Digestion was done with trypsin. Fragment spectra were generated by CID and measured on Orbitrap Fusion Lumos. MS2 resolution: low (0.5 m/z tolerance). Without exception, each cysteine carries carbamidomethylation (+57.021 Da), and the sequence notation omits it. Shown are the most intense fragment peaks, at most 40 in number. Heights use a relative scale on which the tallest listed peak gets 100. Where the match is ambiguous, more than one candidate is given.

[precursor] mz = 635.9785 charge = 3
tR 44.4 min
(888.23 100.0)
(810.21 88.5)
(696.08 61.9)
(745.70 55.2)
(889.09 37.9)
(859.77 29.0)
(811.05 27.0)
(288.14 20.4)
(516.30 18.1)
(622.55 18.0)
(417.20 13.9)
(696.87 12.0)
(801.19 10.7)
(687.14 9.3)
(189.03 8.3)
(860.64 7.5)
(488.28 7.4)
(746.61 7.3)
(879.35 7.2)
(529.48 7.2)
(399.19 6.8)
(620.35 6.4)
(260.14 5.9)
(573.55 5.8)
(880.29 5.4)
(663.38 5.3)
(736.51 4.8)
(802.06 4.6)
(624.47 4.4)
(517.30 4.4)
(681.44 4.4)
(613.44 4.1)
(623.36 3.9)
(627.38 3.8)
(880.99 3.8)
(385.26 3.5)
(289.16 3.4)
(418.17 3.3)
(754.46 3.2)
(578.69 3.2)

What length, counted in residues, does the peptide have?
Residue count: 17.

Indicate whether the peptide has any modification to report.
None.

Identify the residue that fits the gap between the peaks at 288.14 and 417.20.
A gap of 129.06 fits glutamate (E), residue mass 129.04.

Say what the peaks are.
754.46 [y6] | 529.48 [y9 2+] | 622.55 [y11 2+] | 696.08 [y12 2+] | 745.70 [y13 2+] | 810.21 [y14 2+] | 859.77 [y15 2+] | 888.23 [y16 2+] | 189.03 [b2] | 288.14 [b3] | 417.20 [b4] | 516.30 [b5] | 663.38 [b6] | 620.35 [b12 2+] | 687.14 [y12-H2O 2+] | 801.19 [y14-H2O 2+] | 399.19 [b4-H2O] | 260.14 [a3] | 488.28 [a5] | 418.17 [b4 isotope] | 517.30 [b5 isotope]

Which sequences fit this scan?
{"MGVEVFSVSTDSHFVHK": 0.99}

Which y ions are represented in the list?
y6, y9, y11, y12, y13, y14, y15 and y16.

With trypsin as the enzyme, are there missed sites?
Zero missed sites.